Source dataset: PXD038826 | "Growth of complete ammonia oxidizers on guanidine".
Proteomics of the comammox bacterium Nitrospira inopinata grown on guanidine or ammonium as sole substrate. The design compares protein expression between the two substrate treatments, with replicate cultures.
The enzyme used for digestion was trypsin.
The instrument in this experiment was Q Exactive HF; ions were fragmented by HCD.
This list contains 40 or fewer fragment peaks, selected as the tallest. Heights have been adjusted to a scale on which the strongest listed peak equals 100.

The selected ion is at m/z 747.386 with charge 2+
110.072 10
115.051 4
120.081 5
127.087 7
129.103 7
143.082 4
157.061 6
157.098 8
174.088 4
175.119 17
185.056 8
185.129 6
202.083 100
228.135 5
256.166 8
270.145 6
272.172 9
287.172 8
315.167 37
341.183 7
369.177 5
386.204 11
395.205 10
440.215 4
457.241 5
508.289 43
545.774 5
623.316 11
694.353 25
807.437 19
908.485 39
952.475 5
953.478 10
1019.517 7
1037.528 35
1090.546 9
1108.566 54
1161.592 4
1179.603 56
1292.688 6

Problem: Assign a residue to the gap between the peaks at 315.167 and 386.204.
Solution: Peak-to-peak difference 71.037; matches alanine (A), residue mass 71.037.

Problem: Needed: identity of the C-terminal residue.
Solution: Arginine, R.

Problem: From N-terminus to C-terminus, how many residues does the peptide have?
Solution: It has 14 residues.

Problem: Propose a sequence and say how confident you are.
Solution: SNIAAETLADLGYR
How sure: high
Alternative assignments: none found

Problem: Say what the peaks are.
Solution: 143.082 AA internal; 174.088 a2; 175.119 y1; 185.056 b2-NH3; 185.129 IA internal; 202.083 b2; 228.135 NI internal; 256.166 IAA internal; 287.172 a3; 315.167 b3; 369.177 b4-NH3; 386.204 b4; 395.205 y3; 440.215 b5-NH3; 457.241 b5; 508.289 y4; 623.316 y5; 694.353 y6; 807.437 y7; 908.485 y8; 1019.517 y9-H2O; 1037.528 y9; 1090.546 y10-H2O; 1108.566 y10; 1161.592 y11-H2O; 1179.603 y11; 1292.688 y12